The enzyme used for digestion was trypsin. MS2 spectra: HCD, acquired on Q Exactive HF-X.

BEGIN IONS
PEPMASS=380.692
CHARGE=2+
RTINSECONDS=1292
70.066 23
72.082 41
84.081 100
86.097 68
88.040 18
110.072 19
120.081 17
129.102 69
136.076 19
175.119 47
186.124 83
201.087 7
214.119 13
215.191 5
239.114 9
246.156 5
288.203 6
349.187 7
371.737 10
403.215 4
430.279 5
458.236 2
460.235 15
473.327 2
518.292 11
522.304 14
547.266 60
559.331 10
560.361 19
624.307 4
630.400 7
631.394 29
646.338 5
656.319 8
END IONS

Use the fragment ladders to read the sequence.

Taking the precursor at m/z 380.692 with its charge of 2+, we get a neutral mass of 759.369 Da.

Beginning at water plus a proton (19.018), read the y ions from the C-terminus:
y1 175.119: +156.101 = R
y3 403.215: +228.096 = a gap consistent with D + L/I, or E + V, or M + P, or N + N
y4 460.235: +57.020 = G
y5 547.266: +87.031 = S
y6 646.338: +99.072 = V
Intact peptide (MH+) less the final y ion: 114.04 = N

The steps fix NVSG{228.096}R, where a mass stands for residues that they leave open.

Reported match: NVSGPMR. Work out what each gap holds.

228.096 = PM (calculated 228.093)
Total: 759.370 Da calculated, 759.369 Da from the precursor.

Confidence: near certain, 99%
Peak labels: a2 (186.124), y5 (547.266), y1 (175.119), Imm-V (72.082), Imm-P (70.066), y4 (460.235), b2 (214.119), y6 (646.338), y3 (403.215)